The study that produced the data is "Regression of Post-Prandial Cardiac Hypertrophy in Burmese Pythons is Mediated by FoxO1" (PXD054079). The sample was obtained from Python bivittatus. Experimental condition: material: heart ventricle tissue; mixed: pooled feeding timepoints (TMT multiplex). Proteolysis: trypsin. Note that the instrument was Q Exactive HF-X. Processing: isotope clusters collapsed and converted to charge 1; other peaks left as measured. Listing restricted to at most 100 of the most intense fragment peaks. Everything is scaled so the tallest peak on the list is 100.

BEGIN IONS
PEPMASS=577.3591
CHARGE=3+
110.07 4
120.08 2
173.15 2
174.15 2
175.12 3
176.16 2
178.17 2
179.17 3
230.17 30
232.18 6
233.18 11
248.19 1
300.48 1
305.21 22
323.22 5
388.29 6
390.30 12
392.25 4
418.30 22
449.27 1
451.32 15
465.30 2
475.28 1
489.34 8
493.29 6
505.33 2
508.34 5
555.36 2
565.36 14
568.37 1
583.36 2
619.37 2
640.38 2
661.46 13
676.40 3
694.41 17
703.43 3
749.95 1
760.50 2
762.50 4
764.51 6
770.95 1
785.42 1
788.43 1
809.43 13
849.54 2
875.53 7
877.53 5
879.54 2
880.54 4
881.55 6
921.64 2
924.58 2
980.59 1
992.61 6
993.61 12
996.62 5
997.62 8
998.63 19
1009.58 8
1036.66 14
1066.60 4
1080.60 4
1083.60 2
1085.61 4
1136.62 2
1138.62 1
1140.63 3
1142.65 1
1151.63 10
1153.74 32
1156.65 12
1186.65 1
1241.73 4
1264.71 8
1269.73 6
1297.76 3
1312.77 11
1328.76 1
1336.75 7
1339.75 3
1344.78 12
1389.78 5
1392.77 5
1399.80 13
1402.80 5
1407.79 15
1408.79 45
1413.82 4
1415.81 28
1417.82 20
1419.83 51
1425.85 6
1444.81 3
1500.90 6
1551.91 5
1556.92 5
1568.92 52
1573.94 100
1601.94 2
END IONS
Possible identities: {"(tmtpro)-IAK(tmtpro)DEGGK(tmtpro)": "99%"}
Calculated monoisotopic mass: 1729.0556 Da; Mass error: -0.1 ppm; Explained intensity: 19%; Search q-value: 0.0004; From protein: ADP/ATP translocase (SLC25A4, A0A9F2KVX0); Residues: 261-268; Taxon: Python bivittatus; Neutral mass: 1729.055 Da; Order taken from the database: none
Ion assignments: cleaved tag (305.21) | b1 (418.30) | y4 (694.41) | y1 (451.32) | y3 (565.36) | b4 (1036.66) | y5 (809.43) | a1 (390.30) | y7 (1312.77) | b2 (489.34) | y2 (508.34) | y6 (1241.73) | y4-H2O (676.40) | b7 2+ (640.38) | b5 2+ (583.36) | b3 (921.64)